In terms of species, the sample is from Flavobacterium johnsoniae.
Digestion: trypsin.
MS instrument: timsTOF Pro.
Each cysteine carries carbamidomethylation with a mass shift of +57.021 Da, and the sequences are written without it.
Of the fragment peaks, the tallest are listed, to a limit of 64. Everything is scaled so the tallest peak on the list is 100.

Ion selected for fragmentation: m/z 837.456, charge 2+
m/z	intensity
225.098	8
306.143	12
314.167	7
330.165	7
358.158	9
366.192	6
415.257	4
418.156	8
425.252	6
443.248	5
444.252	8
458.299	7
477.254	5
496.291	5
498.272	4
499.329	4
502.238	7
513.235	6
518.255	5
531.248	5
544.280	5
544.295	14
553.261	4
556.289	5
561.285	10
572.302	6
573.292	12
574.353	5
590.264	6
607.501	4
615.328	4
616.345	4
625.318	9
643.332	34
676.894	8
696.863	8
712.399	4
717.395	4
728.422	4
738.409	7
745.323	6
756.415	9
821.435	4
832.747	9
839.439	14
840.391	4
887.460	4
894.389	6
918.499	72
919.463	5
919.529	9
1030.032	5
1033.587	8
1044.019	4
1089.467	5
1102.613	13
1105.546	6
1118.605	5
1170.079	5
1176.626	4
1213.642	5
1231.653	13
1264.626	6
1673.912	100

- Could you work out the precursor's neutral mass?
  1672.897 Da, where the mass equals 2 times (m/z − 1.00728).

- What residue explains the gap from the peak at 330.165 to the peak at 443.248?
  Gap of 113.083 observed, consistent with residue mass 113.084 for leucine or isoleucine (L/I).

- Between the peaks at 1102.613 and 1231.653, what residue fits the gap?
  Gap of 129.040 observed, consistent with residue mass 129.043 for glutamate (E).

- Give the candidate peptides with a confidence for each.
  SEILEAIPFIGELDK (0.99)

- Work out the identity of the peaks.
  330.17: b3 | 358.16: ELD internal | 415.26: a4 | 443.25: b4 | 544.30: a5 | 561.29: y5 | 572.30: b5 | 625.32: b6-H2O | 643.33: b6 | 728.42: a7 | 738.41: b7-H2O | 756.42: b7 | 821.44: y7 | 918.50: y8 | 1102.61: y10 | 1213.64: y11-H2O | 1231.65: y11

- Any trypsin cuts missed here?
  No, none.

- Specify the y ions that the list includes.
  y5, y7, y8, y10 and y11.

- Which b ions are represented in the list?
  b3, b4, b5, b6 and b7.

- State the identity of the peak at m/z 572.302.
  The m/z 572.302 peak is b5, meaning the first 5 residues (SEILE), charge 1+.